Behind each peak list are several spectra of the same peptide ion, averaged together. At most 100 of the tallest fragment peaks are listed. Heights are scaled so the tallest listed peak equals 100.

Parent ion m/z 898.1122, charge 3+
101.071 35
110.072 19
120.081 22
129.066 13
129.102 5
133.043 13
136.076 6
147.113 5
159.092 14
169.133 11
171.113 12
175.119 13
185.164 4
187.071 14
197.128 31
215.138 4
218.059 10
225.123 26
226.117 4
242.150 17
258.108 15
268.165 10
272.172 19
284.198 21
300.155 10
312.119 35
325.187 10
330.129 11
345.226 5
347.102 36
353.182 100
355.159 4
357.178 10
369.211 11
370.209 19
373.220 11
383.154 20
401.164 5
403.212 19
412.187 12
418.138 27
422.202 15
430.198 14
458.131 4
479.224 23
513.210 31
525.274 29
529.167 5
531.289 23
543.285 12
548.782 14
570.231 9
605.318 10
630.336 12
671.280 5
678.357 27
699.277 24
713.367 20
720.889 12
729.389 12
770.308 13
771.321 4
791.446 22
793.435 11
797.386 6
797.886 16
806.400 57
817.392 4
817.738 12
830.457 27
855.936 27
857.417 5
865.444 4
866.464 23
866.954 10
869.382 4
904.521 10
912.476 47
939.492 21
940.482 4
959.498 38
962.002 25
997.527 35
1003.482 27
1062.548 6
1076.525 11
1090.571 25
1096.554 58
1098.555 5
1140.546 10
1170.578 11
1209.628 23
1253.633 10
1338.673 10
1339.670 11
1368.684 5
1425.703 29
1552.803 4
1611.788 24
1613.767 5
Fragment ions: 175.119: y1, 272.172: y2, 403.212: y3, 630.336: y5, 830.457: y7, 959.498: y8, 1096.554: y9, 548.782: y9++, 1209.628: y10, 605.318: y10++, 1338.673: y11, 1425.703: y12, 713.367: y12++, 1611.788: y13, 806.400: y13++, 855.936: y14++, 912.476: y15++, 962.002: y16++, 997.527: y17++, 1090.571: y19++, 1170.578: y20++, 225.123: b2, 353.182: b3, 513.210: b4, 570.231: b5, 699.277: b6, 770.308: b7, 869.382: b8, 797.386: y13-H2O++, 797.886: y13-NH3++, 197.128: a2, 325.187: a3, 671.280: a6, 171.113: int AV, 187.071: int GE, 218.059: int C[Carbamidomethyl]G, 242.150: int LQ, 258.108: int GEA, 284.198: int AVL, 300.155: int EAV, 347.102: int C[Carbamidomethyl]GE, 357.178: int GEAV, 418.138: int C[Carbamidomethyl]GEA, 101.071: Q immonium, 110.072: H immonium, 133.043: C(cam) immonium, 159.092: W immonium, 771.321: b7 isotope, 1339.670: y11 isotope
Interpretation: Q[Gln->pyro-Glu]LQC[Carbamidomethyl]GEAVLVWSELHETVNIMPR (confidence 0.99)
Formula: C118H186N32O36S2
Bonds covered: 19 of 22
From protein: UPF0270 protein YheU (yheU, P67624)
Position in protein: 45-67
Species: Escherichia coli
Residues the ladder does not order: Q1-L2, T17-V18, N19-I20

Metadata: Taxonomy: Escherichia coli. Fragmentation used: HCD.